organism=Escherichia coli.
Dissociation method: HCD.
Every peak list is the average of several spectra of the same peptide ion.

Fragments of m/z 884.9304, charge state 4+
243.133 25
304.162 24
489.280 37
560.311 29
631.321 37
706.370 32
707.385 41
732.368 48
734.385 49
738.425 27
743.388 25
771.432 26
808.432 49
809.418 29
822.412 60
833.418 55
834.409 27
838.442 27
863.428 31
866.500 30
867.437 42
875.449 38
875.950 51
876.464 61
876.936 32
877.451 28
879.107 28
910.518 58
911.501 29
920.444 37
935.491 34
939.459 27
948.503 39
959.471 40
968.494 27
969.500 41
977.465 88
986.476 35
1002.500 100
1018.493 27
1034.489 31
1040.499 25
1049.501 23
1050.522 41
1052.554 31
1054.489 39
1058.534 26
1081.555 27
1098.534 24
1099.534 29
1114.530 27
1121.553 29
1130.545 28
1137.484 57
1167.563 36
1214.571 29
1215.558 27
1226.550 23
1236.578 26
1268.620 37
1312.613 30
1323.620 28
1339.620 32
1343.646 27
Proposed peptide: LVVLGGPAM(+15.99)N(+0.98)IGLGGGAASSMASGQSDADLDFASVQR
Estimated confidence: 0.90
Mods: oxidation on M9 and deamidation on N10 | Species: Escherichia coli
Peak labels:
* 489.28 = y4
* 560.31 = y5
* 707.39 = y6
* 822.41 = y7
* 935.49 = y8
* 969.50 = b10
* 977.47 = y19-H2O(2+)
* 1050.52 = y9
* 1114.53 = y23(2+)
* 1121.55 = y10
* 1236.58 = y11
* 1323.62 = y12